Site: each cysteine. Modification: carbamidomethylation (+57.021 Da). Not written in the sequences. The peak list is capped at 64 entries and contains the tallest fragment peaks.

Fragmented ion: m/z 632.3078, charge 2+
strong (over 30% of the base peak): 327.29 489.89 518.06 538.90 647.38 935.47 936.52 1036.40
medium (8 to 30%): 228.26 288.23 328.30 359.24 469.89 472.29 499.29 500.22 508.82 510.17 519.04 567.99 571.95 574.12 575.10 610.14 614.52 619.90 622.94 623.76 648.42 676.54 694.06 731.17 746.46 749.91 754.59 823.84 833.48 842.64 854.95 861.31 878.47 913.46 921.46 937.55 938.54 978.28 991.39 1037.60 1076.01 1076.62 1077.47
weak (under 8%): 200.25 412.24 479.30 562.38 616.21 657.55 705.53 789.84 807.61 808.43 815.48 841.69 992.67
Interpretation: NLDS[+79.9663]PGQLAIR
Chance of being right: 0.99
Mods: phosphorylation on S4
Theoretical neutral mass: 1262.6020 Da
Explained intensity: 22%
Bonds covered: 7 of 10
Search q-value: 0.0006
Observed mass: 1262.601 Da
Order not shown by the fragments: N1-L2, G6-Q7, I10-R11
Peak annotations:
200.25 a(2)
228.26 b(2)
288.23 y(2)
359.24 y(3)
412.24 b(4)-H3PO4
469.89 y(9)-H3PO4++
472.29 y(4)
510.17 b(4)
657.55 y(6)
754.59 y(7)
807.61 b(8)-H3PO4
878.47 b(9)-H3PO4
921.46 y(8)
938.54 y(9)-H3PO4
991.39 b(10)-H3PO4
1036.40 y(9)

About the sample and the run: The sample: organism: Chlamydomonas reinhardtii; material: cells; genotype: wild type; medium: photoautotrophic, nitrogen-deficient, air with 5% CO2. The peptides result from digestion with trypsin. Recorded on LTQ Orbitrap. MS2 resolution: low (0.5 m/z tolerance).